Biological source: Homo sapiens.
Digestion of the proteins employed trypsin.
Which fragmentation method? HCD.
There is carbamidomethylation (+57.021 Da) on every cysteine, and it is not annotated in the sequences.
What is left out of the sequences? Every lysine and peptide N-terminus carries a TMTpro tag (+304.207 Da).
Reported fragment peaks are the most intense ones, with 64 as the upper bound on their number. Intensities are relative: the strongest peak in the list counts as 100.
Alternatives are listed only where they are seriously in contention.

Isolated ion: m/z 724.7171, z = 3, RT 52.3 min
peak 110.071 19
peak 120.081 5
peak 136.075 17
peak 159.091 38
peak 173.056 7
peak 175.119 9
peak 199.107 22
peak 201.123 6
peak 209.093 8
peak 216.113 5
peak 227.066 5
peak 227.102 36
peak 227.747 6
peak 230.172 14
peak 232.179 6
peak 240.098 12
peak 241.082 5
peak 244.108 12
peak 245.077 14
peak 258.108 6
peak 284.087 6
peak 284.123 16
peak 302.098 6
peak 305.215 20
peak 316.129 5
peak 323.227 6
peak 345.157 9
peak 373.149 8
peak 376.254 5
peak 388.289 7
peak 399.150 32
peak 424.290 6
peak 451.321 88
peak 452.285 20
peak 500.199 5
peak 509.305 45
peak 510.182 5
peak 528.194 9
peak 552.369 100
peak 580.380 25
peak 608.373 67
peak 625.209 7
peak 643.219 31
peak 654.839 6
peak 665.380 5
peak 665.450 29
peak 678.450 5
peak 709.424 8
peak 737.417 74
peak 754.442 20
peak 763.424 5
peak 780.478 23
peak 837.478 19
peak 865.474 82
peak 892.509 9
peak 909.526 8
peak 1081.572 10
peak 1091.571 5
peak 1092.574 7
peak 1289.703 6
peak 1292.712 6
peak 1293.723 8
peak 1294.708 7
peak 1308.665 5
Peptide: FGVEQPEGDEDLTK (secure)
Theoretical neutral mass: 2171.1243 Da; Share of listed intensity explained: 75%; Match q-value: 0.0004; Protein: DNA-directed RNA polymerase II subunit RPB1 (POLR2A, P24928); Location: 164-177; Taxon: Homo sapiens; Observed mass: 2171.129 Da; Stretches of unproven order: P6-E7, G8-D9
Assigned peaks: imm. F at 120.081, internal GD at 173.056, internal PE-CO at 199.107, internal PE-H2O at 209.093, internal DE-H2O at 227.066, internal PE at 227.102, internal EQ-H2O at 240.098, internal DE at 245.077, internal EQ at 258.108, internal EGD-H2O at 284.087, internal PEG at 284.123, internal EGD at 302.098, cleaved tag at 305.215, internal PEGD at 399.150, a_1 at 424.290, y_1 at 451.321, b_1 at 452.285, b_2 at 509.305, internal PEGDE at 528.194, y_2 at 552.369, a_3 at 580.380, b_3 at 608.373, internal PEGDED at 643.219, y_3 at 665.450, a_4 at 709.424, b_4 at 737.417, y_4 at 780.478, a_5 at 837.478, b_5 at 865.474, y_5 at 909.526, y_7 at 1081.572, b_7 at 1091.571